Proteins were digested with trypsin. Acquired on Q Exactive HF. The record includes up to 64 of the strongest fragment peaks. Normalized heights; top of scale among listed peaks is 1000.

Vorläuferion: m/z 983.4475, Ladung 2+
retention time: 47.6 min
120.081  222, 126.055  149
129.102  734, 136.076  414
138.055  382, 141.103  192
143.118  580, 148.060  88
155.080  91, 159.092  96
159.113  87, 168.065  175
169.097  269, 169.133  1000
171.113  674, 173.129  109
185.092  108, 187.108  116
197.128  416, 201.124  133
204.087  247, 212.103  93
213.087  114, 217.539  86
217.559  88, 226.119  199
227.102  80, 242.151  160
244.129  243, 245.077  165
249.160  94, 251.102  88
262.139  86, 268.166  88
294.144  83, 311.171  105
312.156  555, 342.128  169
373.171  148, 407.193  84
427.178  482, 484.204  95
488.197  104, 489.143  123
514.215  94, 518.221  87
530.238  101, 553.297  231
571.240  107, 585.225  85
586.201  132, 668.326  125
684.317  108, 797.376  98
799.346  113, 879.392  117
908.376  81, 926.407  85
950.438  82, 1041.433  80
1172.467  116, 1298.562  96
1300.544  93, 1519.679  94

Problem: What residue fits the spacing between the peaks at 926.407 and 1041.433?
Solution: Subtraction gives 115.026, which matches the residue mass of aspartate (D) (115.027).

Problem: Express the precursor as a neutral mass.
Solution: The neutral mass is 1964.880 Da, from (m/z − 1.00728) × 2.

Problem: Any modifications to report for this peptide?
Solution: No modification to report.

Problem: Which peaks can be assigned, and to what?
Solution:
136.08,imm(Y)
143.12,a2
171.11,b2
242.15,b3
244.13,y3-H2O
262.14,y3
268.17,int. APV
312.16,int. PVD
373.17,int. EDK
407.19,y4-H2O
427.18,int. PVDD
489.14,int. DEED
514.22,int. PVDDS
553.30,b6
668.33,b7
797.38,y7
926.41,y8
1041.43,y9
1298.56,b13

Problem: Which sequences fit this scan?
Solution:
1. GLAPVDDSGLDEEDKYSGV: 99%

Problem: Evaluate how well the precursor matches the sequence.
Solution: The error is -2.4 ppm, given a calculated m/z of 983.4498.

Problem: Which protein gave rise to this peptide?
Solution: PAB1 binding protein (Pbp1), putative (AFUA_1G09630, Q4WTE0, Aspergillus fumigatus), residues 234 to 252; number of other genes with the same peptide: 1.

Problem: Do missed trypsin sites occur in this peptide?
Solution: 1: after K15.

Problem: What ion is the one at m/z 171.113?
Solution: Ion b2 is the peak at m/z 171.113: the first 2 residues (GL), charge 1+.